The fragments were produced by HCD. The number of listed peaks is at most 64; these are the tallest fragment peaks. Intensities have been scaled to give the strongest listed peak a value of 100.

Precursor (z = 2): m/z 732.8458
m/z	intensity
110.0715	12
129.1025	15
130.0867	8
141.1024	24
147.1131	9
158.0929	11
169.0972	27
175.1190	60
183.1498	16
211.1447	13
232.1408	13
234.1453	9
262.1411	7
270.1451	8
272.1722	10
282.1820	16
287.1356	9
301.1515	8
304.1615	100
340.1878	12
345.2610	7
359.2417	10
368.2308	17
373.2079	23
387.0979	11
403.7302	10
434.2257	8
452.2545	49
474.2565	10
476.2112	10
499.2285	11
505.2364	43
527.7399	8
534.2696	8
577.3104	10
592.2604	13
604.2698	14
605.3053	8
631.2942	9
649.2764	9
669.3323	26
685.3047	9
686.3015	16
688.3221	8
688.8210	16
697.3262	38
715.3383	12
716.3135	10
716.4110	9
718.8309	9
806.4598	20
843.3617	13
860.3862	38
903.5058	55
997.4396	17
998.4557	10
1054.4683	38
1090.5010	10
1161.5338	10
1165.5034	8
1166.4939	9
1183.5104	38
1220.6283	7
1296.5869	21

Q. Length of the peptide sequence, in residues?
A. It contains 13 residues.

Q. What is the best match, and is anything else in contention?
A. APLEGHQQQGDER
Match confidence: high

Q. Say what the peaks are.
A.
| m/z | ion |
|---|---|
| 110.0715 | imm(H) |
| 141.1024 | a(2) |
| 158.0929 | y(1)-NH3 |
| 169.0972 | b(2) |
| 175.1190 | y(1) |
| 183.1498 | internal-PL-CO |
| 211.1447 | internal-PL |
| 282.1820 | b(3) |
| 287.1356 | y(2)-NH3 |
| 304.1615 | y(2) |
| 340.1878 | internal-PLE |
| 476.2112 | y(4) |
| 499.2285 | y(8)++ |
| 527.7399 | y(9)++ |
| 534.2696 | internal-PLEGH |
| 577.3104 | a(6) |
| 592.2604 | y(10)++ |
| 604.2698 | y(5) |
| 605.3053 | b(6) |
| 688.3221 | y(12)-H2O++ |
| 688.8210 | y(12)-NH3++ |
| 697.3262 | y(12)++ |
| 843.3617 | y(7)-NH3 |
| 860.3862 | y(7) |
| 997.4396 | y(8) |
| 1054.4683 | y(9) |
| 1161.5338 | b(11) |
| 1165.5034 | y(10)-H2O |
| 1166.4939 | y(10)-NH3 |
| 1183.5104 | y(10) |
| 1296.5869 | y(11) |

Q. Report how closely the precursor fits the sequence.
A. Theoretical m/z 732.8449; mass error +1.2 ppm.

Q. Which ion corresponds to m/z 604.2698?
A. Identity of m/z 604.2698: y(5) - the last 5 residues (QGDER), charge 1+.